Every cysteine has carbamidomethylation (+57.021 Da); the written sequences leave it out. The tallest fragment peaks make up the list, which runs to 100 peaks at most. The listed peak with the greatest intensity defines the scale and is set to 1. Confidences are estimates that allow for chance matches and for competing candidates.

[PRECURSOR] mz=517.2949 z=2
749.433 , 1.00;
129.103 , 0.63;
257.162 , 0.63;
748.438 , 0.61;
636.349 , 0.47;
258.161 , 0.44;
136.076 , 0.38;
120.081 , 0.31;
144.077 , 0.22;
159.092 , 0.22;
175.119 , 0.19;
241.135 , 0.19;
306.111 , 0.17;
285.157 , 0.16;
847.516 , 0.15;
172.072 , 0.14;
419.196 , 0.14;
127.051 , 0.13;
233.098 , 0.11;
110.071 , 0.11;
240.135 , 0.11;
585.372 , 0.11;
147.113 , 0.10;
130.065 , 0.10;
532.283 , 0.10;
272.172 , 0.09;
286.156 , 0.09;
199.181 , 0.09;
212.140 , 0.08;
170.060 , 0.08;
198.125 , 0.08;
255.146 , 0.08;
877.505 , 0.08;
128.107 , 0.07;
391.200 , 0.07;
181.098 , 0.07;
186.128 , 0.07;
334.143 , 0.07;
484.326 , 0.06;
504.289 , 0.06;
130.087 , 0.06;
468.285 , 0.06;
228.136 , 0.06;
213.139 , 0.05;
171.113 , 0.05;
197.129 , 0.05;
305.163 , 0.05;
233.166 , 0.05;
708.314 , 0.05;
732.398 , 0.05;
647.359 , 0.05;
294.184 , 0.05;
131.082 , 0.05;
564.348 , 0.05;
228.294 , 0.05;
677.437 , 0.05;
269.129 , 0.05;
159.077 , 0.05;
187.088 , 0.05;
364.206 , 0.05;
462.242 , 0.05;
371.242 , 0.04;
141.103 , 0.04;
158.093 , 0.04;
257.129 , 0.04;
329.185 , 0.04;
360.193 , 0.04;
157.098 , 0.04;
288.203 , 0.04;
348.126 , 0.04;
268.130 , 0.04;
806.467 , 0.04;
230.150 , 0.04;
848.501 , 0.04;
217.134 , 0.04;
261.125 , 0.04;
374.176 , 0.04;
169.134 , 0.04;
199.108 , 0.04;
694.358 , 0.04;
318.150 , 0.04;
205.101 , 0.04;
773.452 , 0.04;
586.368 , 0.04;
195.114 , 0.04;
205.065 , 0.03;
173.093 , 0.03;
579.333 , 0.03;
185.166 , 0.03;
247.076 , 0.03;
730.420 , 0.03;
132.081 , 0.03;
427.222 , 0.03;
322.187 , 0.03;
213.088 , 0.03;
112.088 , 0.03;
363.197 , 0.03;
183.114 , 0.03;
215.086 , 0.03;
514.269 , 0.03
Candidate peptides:
1) WVYTLVPR (secure, 99%)
Modified residues: none
Chemical formula: C51H76N12O11
Error: -0.4 ppm
Matched intensity: 23%
Backbone bonds with an ion: 6 of 7
Precursor neutral mass: 1032.575 Da
Order not shown by the fragments: W1-V2
Assigned peaks: 175.119 (y1 +R); 272.172 (y2 +P); 371.242 (y3 +V); 484.326 (y4 +L); 585.372 (y5 +T); 748.438 (y6 +Y); 286.156 (b2 +WV); 158.093 (y1-NH3); 255.146 (y2-NH3); 730.420 (y6-H2O); 258.161 (a2); 112.088 (imm. R-NH3); 136.076 (imm. Y); 159.092 (imm. W)

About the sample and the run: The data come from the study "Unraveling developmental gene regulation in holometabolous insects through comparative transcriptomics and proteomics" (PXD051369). The analysed material came from Bombyx mori. Experimental condition: material: whole animal; time: pupa, day 3 post-pupation; stage: pupa. Cleavage enzyme: trypsin. Fragmentation was carried out by HCD, with Orbitrap Exploris 480 as the instrument.